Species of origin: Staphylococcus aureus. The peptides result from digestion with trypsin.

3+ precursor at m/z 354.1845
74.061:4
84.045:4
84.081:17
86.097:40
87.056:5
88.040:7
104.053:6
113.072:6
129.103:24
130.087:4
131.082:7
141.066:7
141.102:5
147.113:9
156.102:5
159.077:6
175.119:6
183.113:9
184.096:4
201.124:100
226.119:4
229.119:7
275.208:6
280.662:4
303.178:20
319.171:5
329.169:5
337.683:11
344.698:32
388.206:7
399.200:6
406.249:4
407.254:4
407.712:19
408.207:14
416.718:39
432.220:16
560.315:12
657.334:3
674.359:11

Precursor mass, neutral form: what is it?
With 1.00728 as the proton mass, (m/z − 1.00728) × 3 = 1059.532 Da.

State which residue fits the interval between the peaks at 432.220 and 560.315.
Gap 128.095: lysine (K), residue mass 128.095.

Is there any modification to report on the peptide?
No modification to report.

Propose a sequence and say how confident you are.
DLGTNKEQR (0.99)

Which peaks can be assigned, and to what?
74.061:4 Imm-T
84.045:4 Imm-E-18
84.081:17 Imm-K-17
86.097:40 Imm-L/I
87.056:5 Imm-N
88.040:7 a1
104.053:6 unassigned
113.072:6 unassigned
129.103:24 unassigned
130.087:4 unassigned
131.082:7 GT-28 internal
141.066:7 GT-18 internal
141.102:5 unassigned
147.113:9 unassigned
156.102:5 unassigned
159.077:6 GT internal
175.119:6 y1
183.113:9 unassigned
184.096:4 unassigned
201.124:100 a2
226.119:4 unassigned
229.119:7 b2
275.208:6 unassigned
280.662:4 y4(2+)
303.178:20 y2
319.171:5 unassigned
329.169:5 y5-17(2+)
337.683:11 y5(2+)
344.698:32 unassigned
388.206:7 y6(2+)
399.200:6 unassigned
406.249:4 unassigned
407.254:4 unassigned
407.712:19 y7-18(2+)
408.207:14 y7-17(2+)
416.718:39 y7(2+)
432.220:16 y3
560.315:12 y4
657.334:3 y5-17
674.359:11 y5

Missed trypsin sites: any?
1 missed: after K6.

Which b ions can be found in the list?
b2.